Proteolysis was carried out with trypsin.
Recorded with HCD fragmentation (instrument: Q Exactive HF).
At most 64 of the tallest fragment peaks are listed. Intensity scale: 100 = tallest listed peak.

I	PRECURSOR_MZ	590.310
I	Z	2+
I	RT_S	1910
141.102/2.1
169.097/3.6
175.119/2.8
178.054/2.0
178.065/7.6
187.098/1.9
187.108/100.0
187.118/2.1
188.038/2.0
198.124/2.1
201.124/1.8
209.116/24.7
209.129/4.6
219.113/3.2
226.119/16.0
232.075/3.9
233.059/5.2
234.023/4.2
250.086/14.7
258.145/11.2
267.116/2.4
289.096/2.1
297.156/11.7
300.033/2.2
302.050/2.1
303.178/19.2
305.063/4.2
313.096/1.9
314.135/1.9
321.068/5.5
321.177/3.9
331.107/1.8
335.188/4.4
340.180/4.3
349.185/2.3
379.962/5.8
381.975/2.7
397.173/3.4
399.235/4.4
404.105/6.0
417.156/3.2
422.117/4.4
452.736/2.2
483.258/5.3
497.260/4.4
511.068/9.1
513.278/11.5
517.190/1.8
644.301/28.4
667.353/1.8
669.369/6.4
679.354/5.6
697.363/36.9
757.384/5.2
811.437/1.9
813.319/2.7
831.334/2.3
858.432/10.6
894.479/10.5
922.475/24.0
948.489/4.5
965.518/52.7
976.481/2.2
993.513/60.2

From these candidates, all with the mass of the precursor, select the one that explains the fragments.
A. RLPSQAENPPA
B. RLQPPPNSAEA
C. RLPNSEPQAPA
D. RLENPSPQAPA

Option D. The matched b and y ions number 3 for A, 0 for B, 8 for C and 10 for D.

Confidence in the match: confident, 99%
Peaks accounted for: y2 = 187.11, y3 = 258.15, y5 = 483.26, b3 = 399.24, b4 = 513.28, b6 = 697.36, b6²⁺ = 349.19, b8 = 922.48, b9 = 993.51, b9²⁺ = 497.26, y2-H2O = 169.10, b5-NH3²⁺ = 297.16, b6-H2O = 679.35, b6-H2O²⁺ = 340.18, b8-H2O²⁺ = 452.74, b9-NH3 = 976.48, a6 = 669.37, a8 = 894.48, a9 = 965.52, internal PQ-CO = 198.12, internal PQ = 226.12